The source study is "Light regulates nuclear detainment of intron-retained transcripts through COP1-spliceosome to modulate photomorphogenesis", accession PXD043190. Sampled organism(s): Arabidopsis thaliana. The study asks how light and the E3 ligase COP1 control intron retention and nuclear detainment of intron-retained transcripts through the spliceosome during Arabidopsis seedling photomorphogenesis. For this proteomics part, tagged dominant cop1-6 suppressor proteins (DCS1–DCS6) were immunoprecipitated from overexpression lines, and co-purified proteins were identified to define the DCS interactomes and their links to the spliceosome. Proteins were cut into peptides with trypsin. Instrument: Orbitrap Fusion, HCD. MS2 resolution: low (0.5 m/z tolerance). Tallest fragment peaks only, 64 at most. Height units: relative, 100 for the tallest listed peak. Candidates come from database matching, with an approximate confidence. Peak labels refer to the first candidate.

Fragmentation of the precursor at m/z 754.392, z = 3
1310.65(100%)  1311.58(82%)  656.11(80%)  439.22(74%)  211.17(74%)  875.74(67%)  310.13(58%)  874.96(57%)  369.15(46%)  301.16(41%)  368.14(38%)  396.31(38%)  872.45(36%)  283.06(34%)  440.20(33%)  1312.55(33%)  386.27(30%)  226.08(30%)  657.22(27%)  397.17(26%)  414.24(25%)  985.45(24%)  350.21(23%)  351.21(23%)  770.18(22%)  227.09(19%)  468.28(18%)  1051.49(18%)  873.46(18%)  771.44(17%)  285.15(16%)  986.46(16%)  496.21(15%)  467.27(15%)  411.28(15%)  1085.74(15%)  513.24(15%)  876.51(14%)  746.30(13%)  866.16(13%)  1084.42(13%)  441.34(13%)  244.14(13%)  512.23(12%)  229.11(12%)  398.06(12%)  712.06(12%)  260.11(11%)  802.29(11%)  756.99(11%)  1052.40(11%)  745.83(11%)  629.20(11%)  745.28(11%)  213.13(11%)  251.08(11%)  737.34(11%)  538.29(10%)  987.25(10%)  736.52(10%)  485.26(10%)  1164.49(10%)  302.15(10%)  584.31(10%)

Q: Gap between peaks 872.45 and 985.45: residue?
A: A gap of 113.00 fits leucine or isoleucine (L/I), residue mass 113.08.

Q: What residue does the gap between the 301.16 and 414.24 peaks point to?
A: A gap of 113.08 fits leucine or isoleucine (L/I), residue mass 113.08.

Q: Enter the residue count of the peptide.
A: 21 residues.

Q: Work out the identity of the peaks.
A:
260.11 → y2
512.23 → y4
771.44 → y7
872.45 → y8
985.45 → y9
1310.65 → y12
656.11 → y12^2
770.18 → y14^2
874.96 → y16^2
244.14 → b2
301.16 → b3
414.24 → b4
513.24 → b5
745.83 → b14^2
875.74 → b17^2
226.08 → b2-H2O
283.06 → b3-H2O
496.21 → b5-NH3
485.26 → a5
386.27 → a4 or y7^2
873.46 → y8 13C
986.46 → y9 13C
1311.58 → y12 13C

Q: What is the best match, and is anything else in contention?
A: ENGLVPIVEPEVLTDGSHDIK
How sure: 99%

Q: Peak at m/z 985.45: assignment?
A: m/z 985.45 is y9: the last 9 residues (LTDGSHDIK), charge 1+.